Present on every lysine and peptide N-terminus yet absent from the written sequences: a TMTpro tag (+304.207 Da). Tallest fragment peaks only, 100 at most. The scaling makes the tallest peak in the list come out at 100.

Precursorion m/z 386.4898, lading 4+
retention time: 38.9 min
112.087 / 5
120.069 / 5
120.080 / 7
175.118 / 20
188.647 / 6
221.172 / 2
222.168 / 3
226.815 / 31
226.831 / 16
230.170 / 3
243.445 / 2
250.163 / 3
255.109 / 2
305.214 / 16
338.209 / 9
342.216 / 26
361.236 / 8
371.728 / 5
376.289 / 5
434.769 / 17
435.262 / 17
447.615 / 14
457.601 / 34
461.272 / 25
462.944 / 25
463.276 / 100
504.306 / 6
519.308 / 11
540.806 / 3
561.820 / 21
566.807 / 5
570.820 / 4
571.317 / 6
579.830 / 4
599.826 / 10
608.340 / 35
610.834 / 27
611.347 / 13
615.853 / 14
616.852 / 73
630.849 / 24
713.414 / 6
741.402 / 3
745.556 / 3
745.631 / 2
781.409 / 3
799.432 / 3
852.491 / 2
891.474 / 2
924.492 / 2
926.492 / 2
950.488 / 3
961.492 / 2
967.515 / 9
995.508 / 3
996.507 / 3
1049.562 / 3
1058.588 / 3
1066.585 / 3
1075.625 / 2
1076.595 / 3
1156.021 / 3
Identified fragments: 175.118 -> y1+ +R | 361.236 -> y3++ +NK | 434.769 -> y4++ +F | 342.216 -> y5+++ +R | 519.308 -> b2+ +VD | 338.209 -> b3++ +R | 504.306 -> y5-NH3++ | 561.820 -> y6-NH3++ | 376.289 -> a1+ | 112.087 -> imm. R-NH3 | 120.080 -> imm. F | 305.214 -> cleaved tag
Peptide: VDRFNKR
Est. probability: 90%
Elemental formula: C56[13C]14H117N17[15N]4O17
Precursor mass error: +0.9 ppm
Cleavages seen: 4 of 6
Residues whose order the peaks leave open: V1-D2, N5-K6

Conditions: Digest: trypsin. The spectra were recorded on Orbitrap Fusion Lumos.